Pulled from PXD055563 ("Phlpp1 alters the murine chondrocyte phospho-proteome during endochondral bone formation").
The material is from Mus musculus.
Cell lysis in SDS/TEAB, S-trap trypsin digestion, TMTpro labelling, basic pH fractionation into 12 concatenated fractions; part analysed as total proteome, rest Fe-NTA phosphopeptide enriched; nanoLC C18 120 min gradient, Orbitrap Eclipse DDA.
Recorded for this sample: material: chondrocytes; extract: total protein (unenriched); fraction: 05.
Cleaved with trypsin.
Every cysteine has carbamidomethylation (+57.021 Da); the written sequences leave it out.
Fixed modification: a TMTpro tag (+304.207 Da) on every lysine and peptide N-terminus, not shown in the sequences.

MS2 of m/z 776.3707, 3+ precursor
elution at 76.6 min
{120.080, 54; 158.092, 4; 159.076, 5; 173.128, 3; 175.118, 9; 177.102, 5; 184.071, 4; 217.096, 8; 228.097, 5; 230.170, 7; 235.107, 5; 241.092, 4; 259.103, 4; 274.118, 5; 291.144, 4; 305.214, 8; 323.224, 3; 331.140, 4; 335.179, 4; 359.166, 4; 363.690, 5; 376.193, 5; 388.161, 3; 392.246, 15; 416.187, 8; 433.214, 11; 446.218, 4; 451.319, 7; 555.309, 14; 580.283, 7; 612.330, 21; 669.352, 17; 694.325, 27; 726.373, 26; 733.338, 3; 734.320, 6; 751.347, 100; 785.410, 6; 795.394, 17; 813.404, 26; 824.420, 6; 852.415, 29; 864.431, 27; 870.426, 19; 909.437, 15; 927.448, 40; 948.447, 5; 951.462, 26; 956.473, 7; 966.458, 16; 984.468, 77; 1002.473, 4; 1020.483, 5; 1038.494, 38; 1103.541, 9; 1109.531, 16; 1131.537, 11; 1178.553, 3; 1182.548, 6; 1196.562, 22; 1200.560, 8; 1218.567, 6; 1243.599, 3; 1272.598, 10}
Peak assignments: y(1) +R (175.118); y(4) +GGS (376.193); y(5) +G (433.214); y(6) +F (580.283); y(8) +GG (694.325); y(9) +G (751.347); y(10) +L (864.431); y(11) +S (951.462); y(12) +S (1038.494); y(13) +A (1109.531); y(14) +S (1196.562); b(1) +S (392.246); b(2) +Y (555.309); b(3) +G (612.330); b(4) +G (669.352); b(5) +G (726.373); b(6) +S (813.404); b(7) +G (870.426); b(8) +G (927.448); b(9) +G (984.468); b(10) +F (1131.537); b(11) +S (1218.567); y(1)-NH3 (158.092); y(4)-NH3 (359.166); y(5)-NH3 (416.187); y(9)-H2O (733.338); y(9)-NH3 (734.320); y(12)-H2O (1020.483); y(14)-H2O (1178.553); b(6)-H2O (795.394); b(7)-H2O (852.415); b(8)-H2O (909.437); b(9)-H2O (966.458); b(11)-H2O (1200.560); a(6) (785.410); a(9) (956.473); a(10) (1103.541); internal SA (159.076); internal FS-H2O (217.096); internal FS (235.107); internal GGGS (259.103); imm. F (120.080); whole tag (305.214)
Peptide matches: {"SYGGGSGGGFSASSLGGGFGGGSR": "99%"}
Mods: only the fixed ones
Molecular formula: C92[13C]7H148N28[15N]2O35
Theoretical neutral mass: 2326.0899 Da
Error: +0.2 ppm
Explained intensity: 89%
Bonds covered: 20 of 23
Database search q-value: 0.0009
Protein's organism: Homo sapiens